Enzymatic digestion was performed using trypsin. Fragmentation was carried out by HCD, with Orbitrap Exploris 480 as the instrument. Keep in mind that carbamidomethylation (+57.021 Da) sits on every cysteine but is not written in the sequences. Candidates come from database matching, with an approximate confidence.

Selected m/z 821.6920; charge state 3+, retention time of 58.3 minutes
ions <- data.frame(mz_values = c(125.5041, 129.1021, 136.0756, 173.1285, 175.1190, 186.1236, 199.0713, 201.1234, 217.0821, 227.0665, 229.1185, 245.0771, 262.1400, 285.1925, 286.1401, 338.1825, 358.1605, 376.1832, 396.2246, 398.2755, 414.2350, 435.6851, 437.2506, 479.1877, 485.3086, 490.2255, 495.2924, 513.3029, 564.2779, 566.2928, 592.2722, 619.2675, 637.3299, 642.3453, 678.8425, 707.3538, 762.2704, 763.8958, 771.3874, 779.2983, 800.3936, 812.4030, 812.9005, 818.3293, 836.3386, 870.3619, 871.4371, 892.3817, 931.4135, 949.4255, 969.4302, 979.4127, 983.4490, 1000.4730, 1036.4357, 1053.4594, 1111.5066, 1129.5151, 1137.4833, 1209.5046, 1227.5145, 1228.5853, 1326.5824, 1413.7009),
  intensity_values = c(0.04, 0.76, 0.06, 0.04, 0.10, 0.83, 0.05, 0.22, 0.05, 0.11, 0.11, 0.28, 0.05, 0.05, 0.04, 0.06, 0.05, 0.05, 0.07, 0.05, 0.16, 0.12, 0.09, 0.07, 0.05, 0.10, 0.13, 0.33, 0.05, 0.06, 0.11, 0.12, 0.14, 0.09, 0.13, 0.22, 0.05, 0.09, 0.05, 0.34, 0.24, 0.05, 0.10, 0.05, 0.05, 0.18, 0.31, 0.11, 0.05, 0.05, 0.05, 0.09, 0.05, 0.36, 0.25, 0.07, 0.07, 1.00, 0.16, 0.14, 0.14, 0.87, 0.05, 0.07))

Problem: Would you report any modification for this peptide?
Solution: None.

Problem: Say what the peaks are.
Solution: 262.1400 is y2; 376.1832 is y3; 490.2255 is y4; 619.2675 is y5; 779.2983 is y6; 892.3817 is y7; 979.4127 is y8; 1036.4357 is y9; 1137.4833 is y10; 1053.4594 is y18++; 245.0771 is b2; 358.1605 is b3; 836.3386 is b7; 949.4255 is b8; 1227.5145 is b10; 1326.5824 is b11; 129.1021 is y1-H2O; 762.2704 is y6-NH3; 227.0665 is b2-H2O; 818.3293 is b7-H2O; 931.4135 is b8-H2O; 1209.5046 is b10-H2O; 217.0821 is a2; 479.1877 is internal-PEDH; 592.2722 is internal-PEDHI; 136.0756 is immonium Y

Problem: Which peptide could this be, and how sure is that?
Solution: {"EDLPEDHIYDVTGSLCENNDK": 0.99}
Probably mixed in: DLGKVEEAYAEVYR (2+, m/z 821.41): 175.1190 is y1; 229.1185 is b2; 286.1401 is b3; 338.1825 is y2; 414.2350 is b4; 437.2506 is y3; 513.3029 is b5; 566.2928 is y4; 637.3299 is y5; 642.3453 is b6; 771.3874 is b7; 800.3936 is y6; 1000.4730 is y8; 1129.5151 is y9; 1228.5853 is y10; 1413.7009 is y12